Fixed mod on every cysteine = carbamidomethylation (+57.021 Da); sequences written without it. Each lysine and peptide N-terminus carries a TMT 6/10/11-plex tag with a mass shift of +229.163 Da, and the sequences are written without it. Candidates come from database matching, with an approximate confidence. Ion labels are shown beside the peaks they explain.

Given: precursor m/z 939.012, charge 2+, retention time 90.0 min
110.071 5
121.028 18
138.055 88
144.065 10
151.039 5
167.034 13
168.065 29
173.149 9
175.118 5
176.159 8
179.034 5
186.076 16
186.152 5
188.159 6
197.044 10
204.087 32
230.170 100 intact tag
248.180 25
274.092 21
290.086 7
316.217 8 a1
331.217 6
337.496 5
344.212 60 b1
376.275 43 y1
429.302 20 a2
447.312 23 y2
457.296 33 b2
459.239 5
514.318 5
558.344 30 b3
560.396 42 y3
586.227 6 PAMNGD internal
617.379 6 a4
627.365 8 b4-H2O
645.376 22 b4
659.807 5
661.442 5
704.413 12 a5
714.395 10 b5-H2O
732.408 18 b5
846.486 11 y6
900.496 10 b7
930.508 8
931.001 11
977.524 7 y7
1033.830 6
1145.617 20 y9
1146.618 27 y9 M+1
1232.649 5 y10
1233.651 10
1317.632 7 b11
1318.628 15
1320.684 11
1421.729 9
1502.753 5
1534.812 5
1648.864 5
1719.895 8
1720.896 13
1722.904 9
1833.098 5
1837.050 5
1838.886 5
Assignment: NLTSSPAMNGDLAK - 99%
Elemental formula: C74[13C]8H139N19[15N]2O26S
Observed mass: 1876.009 Da
Order not shown by the fragments: P6-A7, N9-D11

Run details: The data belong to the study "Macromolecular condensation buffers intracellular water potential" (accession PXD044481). Origin (species): Mus musculus. Sample details: material: primary lung fibroblasts; tmt channels: control, hypoosmotic, hyperosmotic, low temperature, high temperature (duplicates) mixed in one run. The peptides come from proteins digested with trypsin. MS/MS on Q Exactive, fragmentation by HCD.